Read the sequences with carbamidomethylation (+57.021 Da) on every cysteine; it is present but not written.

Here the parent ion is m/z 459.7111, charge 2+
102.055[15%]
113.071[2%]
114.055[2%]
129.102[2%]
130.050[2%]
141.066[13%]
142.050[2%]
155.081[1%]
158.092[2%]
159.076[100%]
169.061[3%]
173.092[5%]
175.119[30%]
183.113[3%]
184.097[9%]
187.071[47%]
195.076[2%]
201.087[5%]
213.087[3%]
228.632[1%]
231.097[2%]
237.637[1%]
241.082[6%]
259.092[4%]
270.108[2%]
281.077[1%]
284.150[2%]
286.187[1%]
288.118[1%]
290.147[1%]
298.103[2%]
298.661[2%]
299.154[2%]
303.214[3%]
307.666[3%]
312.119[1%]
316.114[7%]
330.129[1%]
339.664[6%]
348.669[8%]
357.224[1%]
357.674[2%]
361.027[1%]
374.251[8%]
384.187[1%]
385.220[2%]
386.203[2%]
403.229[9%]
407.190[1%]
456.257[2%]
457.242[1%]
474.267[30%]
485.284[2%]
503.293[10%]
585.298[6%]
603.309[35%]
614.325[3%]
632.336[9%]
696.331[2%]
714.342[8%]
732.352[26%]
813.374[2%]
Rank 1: DAEEAK[+100.0160]R, probability 0.99
Modifications: succinylation on K6
Chemical formula: C36H59N11O17
Monoisotopic mass: 917.4090 Da
Matched intensity: 76%
Bond coverage: 5 of 6
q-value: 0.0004
Residues the ladder does not order: D1-A2
Peak labels: 175.119 y1+, 403.229 y2+, 474.267 y3+, 603.309 y4+, 732.352 y5+, 187.071 b2+, 316.114 b3+, 158.092 y1-NH3+, 385.220 y2-H2O+, 386.203 y2-NH3+, 456.257 y3-H2O+, 457.242 y3-NH3+, 585.298 y4-H2O+, 714.342 y5-H2O+, 357.674 y5-H2O++, 169.061 b2-H2O+, 298.103 b3-H2O+, 159.076 a2+, 288.118 a3+, 173.092 AE-CO internal, 201.087 AE internal, 231.097 EE-CO internal, 241.082 EE-H2O internal, 259.092 EE internal, 312.119 AEE-H2O internal, 330.129 AEE internal, 102.055 Imm-E

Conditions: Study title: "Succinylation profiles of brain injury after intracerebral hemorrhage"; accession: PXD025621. Organism of origin: Mus musculus. Sample conditions: strain: C57BL/6; material: brain tissue; treatment: sham (saline injection); time: 3 days after surgery; extract: succinyllysine-enriched peptides. Digestion: trypsin. Tandem mass spectra were obtained on Q Exactive HF by means of HCD fragmentation.